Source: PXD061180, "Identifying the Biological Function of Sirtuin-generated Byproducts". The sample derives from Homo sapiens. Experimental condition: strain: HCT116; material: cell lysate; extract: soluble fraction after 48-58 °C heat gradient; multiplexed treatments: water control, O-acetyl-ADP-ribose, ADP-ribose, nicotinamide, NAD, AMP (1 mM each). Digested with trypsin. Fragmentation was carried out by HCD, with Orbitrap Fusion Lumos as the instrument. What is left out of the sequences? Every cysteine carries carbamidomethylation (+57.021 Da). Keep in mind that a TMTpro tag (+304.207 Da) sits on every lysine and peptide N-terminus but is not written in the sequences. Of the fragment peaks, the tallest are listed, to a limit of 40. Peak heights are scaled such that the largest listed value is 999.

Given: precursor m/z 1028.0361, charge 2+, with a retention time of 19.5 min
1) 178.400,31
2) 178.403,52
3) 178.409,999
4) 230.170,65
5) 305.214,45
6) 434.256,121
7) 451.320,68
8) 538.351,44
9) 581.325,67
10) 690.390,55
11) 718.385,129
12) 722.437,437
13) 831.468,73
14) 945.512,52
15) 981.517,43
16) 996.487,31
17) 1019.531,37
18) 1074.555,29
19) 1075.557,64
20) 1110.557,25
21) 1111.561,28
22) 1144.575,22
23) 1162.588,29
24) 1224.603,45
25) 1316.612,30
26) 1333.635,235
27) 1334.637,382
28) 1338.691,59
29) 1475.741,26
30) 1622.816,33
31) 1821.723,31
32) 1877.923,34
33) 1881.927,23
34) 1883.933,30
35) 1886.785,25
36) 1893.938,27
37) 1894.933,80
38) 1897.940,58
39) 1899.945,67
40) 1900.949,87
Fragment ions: 722.437 is y4 | 1334.637 is b9 iso1 | 1333.635 is b9 | 718.385 is b3 | 434.256 is b1 | 831.468 is b4 | 451.320 is y1 | 581.325 is b2 | 690.390 is a3 | 945.512 is b5 | 1224.603 is y9 | 305.214 is whole tag | 538.351 is y2 | 981.517 is y7 | 1019.531 is precursor-NH3^2 | 1316.612 is b9-NH3 | 1074.555 is b6 | 1111.561 is y8 iso1 | 1110.557 is y8
Matches:
1. EFHLNESGDPSSK: confident, 99%
Mods: only the fixed ones | Calculated mass: 2054.0566 Da | Precursor error: +0.5 ppm | Matched intensity: 51% | Bond coverage: 9 of 12 | Neutral mass: 2054.058 Da